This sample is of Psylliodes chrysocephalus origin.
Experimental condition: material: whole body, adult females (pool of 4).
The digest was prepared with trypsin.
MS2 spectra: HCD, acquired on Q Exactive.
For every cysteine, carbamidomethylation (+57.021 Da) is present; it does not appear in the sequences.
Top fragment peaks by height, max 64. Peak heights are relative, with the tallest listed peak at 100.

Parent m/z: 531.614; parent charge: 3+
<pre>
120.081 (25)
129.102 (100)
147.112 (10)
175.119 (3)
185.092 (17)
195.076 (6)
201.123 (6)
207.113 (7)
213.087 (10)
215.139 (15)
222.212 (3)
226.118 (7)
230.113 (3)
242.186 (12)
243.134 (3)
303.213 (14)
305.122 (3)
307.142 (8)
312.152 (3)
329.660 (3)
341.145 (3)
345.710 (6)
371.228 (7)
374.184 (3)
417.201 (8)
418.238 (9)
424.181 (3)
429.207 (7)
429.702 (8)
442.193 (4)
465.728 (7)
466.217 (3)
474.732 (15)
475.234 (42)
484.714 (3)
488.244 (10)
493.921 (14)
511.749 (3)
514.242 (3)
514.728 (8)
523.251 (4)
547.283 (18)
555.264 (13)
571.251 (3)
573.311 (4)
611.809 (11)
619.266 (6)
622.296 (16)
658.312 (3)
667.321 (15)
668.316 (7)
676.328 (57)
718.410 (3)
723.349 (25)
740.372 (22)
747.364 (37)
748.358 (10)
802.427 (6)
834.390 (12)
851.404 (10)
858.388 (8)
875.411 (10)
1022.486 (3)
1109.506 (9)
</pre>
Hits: {"IKELSFQAEEDRK": "99%"}
PTMs: none
Backbone bonds with an ion: 12 of 12
Source protein: Myosin heavy chain, muscle (PSYICH_LOCUS1747, A0A9P0CBR1)
Protein's organism: Psylliodes chrysocephalus
Measured neutral mass: 1591.820 Da
Stretches of unproven order: none
Ions assigned: 147.112 [y1+] | 303.213 [y2+] | 418.238 [y3+] | 547.283 [y4+] | 676.328 [y5+] | 747.364 [y6+] | 374.184 [y6++] | 875.411 [y7+] | 1022.486 [y8+] | 511.749 [y8++] | 1109.506 [y9+] | 555.264 [y9++] | 611.809 [y10++] | 740.372 [y12++] | 493.921 [y12+++] | 242.186 [b2+] | 371.228 [b3+] | 718.410 [b6+] | 129.102 [y1-H2O+] | 658.312 [y5-H2O+] | 329.660 [y5-H2O++] | 858.388 [y7-NH3+] | 429.207 [y7-H2O++] | 429.702 [y7-NH3++] | 667.321 [y11-H2O++] | 201.123 [internal-LS] | 215.139 [internal-EL-CO] | 243.134 [internal-EL] | 120.081 [immonium F]
Another precursor seems to contribute: DPQTFPACK, charge 2, m/z 532.25; its peaks: 213.087 [b2+] | 307.142 [y2+] | 341.145 [b3+] | 442.193 [b4+] | 475.234 [y4+] | 622.296 [y5+] | 723.349 [y6+] | 851.404 [y7+]